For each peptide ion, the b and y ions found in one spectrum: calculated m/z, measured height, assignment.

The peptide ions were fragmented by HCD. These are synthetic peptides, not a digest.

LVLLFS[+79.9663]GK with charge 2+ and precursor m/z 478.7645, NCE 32
<peaks>
ion at 147.113, 13 "y1"
ion at 204.134, 8 "y2"
ion at 213.160, 100 "b2"
ion at 326.244, 17 "b3"
ion at 371.133, 9 "y3"
ion at 518.201, 7 "y4"
ion at 631.285, 23 "y5"
ion at 744.369, 65 "y6"
ion at 843.438, 10 "y7"
</peaks>

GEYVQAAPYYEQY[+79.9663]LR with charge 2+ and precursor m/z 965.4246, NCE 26
<peaks>
ion at 175.119, 1 "y1"
ion at 187.071, 1 "b2"
ion at 350.135, 17 "b3"
ion at 449.203, 8 "b4"
ion at 577.262, 3 "b5"
ion at 606.260, 4 "y8^2"
ion at 641.779, 1 "y9^2"
ion at 648.299, 9 "b6"
ion at 659.291, 2 "y4"
ion at 719.336, 17 "b7"
ion at 741.327, 2 "y11^2"
ion at 788.334, 1 "y5"
ion at 790.861, 1 "y12^2"
ion at 951.397, 5 "y6"
ion at 1114.460, 3 "y7"
ion at 1211.513, 100 "y8"
ion at 1282.550, 28 "y9"
ion at 1353.588, 22 "y10"
ion at 1481.646, 3 "y11"
</peaks>

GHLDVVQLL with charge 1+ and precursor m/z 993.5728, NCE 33
<peaks>
ion at 132.102, 1 "y1"
ion at 195.088, 46 "b2"
ion at 308.172, 30 "b3"
ion at 423.199, 80 "b4"
ion at 522.267, 100 "b5"
ion at 621.336, 62 "b6"
ion at 749.394, 43 "b7"
ion at 862.478, 29 "b8"
</peaks>

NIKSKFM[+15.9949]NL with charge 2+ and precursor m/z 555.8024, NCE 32
<peaks>
ion at 132.102, 6 "y1"
ion at 228.134, 24 "b2"
ion at 246.145, 13 "y2"
ion at 356.229, 4 "b3"
ion at 393.180, 7 "y3"
ion at 433.234, 10 "b7^2"
ion at 442.239, 31 "y7^2"
ion at 443.261, 5 "b4"
ion at 498.781, 10 "y8^2"
ion at 540.249, 7 "y4"
ion at 571.356, 4 "b5"
ion at 668.344, 7 "y5"
ion at 755.376, 55 "y6"
ion at 865.460, 9 "b7"
ion at 883.471, 100 "y7"
</peaks>